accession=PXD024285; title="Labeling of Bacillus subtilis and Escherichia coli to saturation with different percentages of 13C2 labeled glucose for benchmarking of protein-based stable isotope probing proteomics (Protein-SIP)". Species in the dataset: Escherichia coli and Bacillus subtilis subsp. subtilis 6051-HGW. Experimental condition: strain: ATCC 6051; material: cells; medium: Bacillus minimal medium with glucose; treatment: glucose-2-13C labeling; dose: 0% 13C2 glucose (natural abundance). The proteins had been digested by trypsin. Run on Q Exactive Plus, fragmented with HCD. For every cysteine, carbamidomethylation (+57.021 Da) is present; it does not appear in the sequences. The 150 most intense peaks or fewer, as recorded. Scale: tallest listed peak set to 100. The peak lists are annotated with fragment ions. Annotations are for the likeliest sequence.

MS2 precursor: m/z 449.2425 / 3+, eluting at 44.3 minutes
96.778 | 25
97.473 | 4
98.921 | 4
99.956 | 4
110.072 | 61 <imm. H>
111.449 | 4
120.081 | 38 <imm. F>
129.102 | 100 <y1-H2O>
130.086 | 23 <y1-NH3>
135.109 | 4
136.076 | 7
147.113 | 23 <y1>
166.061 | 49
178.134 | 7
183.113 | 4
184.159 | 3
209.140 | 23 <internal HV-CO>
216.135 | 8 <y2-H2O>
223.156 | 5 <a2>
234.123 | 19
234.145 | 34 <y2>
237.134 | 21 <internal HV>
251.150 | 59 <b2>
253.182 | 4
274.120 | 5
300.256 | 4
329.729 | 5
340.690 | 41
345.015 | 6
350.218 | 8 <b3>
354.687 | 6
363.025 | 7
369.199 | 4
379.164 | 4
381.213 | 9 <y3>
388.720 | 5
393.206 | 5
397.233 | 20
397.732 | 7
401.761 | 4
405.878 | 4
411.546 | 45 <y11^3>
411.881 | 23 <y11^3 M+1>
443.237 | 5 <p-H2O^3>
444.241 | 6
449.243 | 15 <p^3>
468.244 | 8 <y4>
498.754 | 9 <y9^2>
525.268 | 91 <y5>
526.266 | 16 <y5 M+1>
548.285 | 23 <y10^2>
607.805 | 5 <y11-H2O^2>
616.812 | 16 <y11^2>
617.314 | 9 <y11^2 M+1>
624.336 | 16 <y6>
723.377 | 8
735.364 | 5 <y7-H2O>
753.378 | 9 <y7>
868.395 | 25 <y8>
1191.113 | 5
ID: IHVKDEVGSFSK (very strong, 99%)
Modifications: none | Calculated mass: 1344.7038 Da | Bond coverage: 11 of 11 | Organism: Bacillus subtilis | Order not fixed by the main ion series: none